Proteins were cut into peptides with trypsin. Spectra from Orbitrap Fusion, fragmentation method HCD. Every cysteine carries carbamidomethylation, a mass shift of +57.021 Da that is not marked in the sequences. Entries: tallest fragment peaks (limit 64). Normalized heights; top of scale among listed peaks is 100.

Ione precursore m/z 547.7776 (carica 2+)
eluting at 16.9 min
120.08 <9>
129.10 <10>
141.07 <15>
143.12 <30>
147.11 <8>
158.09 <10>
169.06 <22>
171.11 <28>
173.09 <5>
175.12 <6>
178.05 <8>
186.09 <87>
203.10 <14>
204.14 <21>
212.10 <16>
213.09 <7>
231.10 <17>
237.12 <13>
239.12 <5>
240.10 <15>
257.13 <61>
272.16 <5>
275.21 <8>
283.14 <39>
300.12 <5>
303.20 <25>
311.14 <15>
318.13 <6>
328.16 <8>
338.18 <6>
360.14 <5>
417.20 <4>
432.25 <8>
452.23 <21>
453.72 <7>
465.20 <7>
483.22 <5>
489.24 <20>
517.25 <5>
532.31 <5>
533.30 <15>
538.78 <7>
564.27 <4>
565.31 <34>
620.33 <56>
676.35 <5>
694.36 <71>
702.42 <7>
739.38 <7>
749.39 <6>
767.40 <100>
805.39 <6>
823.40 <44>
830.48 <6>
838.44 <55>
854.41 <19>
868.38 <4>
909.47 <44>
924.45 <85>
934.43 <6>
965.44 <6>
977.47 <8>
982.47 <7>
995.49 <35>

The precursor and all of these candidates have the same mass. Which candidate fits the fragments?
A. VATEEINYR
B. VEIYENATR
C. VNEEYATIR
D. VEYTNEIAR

Answer: A (VATEEINYR). Matches among the b and y ions: 10 for A, 2 for B, 2 for C and 2 for D.

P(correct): 99%
Interpreted peaks:
143.12  a2
158.09  y1-NH3
171.11  b2
175.12  y1
272.16  b3
338.18  y2
360.14  int(TEE)
452.23  y3
453.72  y7-H2O^2
489.24  y8-H2O^2
538.78  p-H2O^2
565.31  y4
676.35  y5-H2O
694.36  y5
805.39  y6-H2O
823.40  y6
924.45  y7
977.47  y8-H2O
995.49  y8